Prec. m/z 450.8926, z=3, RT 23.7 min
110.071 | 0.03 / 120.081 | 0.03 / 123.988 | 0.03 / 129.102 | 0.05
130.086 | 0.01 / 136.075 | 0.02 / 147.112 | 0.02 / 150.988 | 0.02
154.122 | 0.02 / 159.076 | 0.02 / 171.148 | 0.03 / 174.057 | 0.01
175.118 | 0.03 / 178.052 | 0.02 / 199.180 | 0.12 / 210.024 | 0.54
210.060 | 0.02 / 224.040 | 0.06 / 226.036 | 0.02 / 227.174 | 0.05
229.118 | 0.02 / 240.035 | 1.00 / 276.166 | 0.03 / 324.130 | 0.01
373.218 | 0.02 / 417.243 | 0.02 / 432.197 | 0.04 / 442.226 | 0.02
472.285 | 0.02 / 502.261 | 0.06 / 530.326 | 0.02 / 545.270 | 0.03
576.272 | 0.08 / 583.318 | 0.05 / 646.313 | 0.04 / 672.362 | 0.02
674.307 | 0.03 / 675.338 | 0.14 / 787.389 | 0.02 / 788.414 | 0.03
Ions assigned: 147.112 [y1], 545.270 [y5], 646.313 [y6], 159.076 [b2], 129.102 [y1-18], 130.086 [y1-17], 110.071 [imm. H], 120.081 [imm. F]
Potential peptides:
1) TGTAFNITSSSHK [90%]
Backbone bonds with an ion: 4 of 12
Order not shown by the fragments: T1-G2, T3-I7, S9-H12

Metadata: Digested with trypsin. Spectrometer: Q Exactive HF.